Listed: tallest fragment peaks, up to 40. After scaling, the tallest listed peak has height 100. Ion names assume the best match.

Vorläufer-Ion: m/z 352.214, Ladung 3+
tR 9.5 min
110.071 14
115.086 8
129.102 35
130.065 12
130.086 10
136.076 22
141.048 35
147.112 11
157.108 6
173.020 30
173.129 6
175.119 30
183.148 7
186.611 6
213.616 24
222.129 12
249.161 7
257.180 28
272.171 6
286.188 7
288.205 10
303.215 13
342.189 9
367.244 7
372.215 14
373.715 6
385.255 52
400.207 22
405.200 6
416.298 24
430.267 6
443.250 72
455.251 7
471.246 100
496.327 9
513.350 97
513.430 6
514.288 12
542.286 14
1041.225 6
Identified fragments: 147.112 -> y1 +K, 303.215 -> y2 +R, 416.298 -> y3 +I, 513.350 -> y4 +P, 257.180 -> y4(2+), 400.207 -> b3 +RGW, 471.246 -> b4 +A, 542.286 -> b5 +A, 129.102 -> y1-H2O, 130.086 -> y1-NH3, 286.188 -> y2-NH3, 496.327 -> y4-NH3, 372.215 -> a3, 443.250 -> a4, 514.288 -> a5, 367.244 -> int(PIR)
Proposed sequence: RGWAAPIRK (prob. 99%)
Theoretical neutral mass: 1053.6196 Da; Matched intensity: 59%; Bond coverage: 6 of 8; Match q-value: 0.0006; Protein: Haloacid dehalogenase-like hydrolase domain-containing 5 (HDHD5, Q9BXW7); Residues: 299-307; Protein's organism: Homo sapiens; Observed mass: 1053.620 Da; Stretches of unproven order: R1-W3

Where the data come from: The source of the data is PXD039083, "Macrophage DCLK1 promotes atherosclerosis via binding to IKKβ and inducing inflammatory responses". organism=Homo sapiens. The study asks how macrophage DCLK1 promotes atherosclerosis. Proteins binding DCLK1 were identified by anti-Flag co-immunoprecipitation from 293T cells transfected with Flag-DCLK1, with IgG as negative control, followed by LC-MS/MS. The sample: strain: HEK293T; material: cell lysate immunoprecipitate; genotype: Flag-DCLK1 overexpression; extract: co-immunoprecipitation. Proteins were subjected to digestion with trypsin. The spectra come from Q Exactive Plus, and fragmentation was by HCD.